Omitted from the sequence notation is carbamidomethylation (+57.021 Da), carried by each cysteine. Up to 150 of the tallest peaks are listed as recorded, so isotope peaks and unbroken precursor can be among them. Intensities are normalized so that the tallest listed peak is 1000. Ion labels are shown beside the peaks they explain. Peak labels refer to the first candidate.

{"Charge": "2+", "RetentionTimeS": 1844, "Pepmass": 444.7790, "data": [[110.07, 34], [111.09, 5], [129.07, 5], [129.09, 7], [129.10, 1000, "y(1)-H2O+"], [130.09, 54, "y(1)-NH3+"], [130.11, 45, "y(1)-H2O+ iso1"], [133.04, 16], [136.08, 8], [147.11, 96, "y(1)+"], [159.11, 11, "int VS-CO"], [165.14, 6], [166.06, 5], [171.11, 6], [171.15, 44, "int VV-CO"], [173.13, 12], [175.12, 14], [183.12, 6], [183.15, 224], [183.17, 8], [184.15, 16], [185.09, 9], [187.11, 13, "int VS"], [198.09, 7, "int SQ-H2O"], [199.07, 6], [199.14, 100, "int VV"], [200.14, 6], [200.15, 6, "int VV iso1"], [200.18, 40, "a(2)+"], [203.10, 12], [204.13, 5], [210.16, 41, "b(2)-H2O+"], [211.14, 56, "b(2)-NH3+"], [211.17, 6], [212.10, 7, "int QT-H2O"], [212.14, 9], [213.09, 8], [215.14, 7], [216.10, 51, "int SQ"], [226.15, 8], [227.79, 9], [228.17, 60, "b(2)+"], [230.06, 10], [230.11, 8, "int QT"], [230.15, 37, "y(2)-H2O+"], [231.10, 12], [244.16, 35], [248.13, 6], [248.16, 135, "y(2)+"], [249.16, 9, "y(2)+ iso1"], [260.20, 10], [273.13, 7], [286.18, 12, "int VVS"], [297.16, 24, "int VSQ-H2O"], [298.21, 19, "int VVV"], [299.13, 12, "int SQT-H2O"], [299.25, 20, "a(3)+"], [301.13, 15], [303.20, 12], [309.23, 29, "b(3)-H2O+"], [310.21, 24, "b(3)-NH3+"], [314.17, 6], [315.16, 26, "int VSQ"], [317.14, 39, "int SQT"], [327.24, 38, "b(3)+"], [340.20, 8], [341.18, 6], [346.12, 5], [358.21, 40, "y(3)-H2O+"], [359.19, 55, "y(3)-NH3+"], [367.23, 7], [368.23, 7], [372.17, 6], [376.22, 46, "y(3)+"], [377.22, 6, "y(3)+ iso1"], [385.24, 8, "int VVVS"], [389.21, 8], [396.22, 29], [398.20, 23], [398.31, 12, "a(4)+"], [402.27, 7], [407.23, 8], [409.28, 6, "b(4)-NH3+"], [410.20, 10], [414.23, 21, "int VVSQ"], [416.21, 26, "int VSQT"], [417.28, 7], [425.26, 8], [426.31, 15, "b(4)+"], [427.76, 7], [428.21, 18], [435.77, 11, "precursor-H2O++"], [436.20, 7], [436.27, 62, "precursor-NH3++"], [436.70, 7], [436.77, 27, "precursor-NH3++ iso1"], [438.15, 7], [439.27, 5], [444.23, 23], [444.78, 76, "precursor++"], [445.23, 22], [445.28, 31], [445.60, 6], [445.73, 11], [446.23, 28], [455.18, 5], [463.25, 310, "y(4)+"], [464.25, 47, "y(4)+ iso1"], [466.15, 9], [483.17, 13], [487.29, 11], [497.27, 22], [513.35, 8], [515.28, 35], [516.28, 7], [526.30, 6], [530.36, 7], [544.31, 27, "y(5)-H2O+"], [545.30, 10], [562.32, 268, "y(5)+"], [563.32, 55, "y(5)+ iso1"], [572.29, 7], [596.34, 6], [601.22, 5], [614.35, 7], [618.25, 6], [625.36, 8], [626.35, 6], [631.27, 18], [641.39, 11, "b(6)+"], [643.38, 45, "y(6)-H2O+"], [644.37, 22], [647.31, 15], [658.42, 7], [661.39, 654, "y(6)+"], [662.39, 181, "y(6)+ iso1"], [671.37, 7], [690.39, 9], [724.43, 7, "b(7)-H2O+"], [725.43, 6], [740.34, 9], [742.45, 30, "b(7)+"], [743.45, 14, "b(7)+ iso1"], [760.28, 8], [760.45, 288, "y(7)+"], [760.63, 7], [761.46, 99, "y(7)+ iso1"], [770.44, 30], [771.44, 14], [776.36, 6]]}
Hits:
- KVVVSQTK | 99%
Molecular formula: C39H73N11O12
Precursor error: -0.6 ppm
Share of listed intensity explained: 79%
Backbone bonds with an ion: 7 of 7
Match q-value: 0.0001
Organism: Mus musculus
Measured neutral mass: 887.543 Da

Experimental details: Species of origin: Mus musculus. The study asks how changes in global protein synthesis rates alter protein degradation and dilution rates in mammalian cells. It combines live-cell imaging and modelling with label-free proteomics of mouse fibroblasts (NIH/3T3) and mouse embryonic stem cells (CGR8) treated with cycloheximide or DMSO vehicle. The enzyme used for digestion was trypsin. MS/MS on Orbitrap Exploris 480, fragmentation by HCD.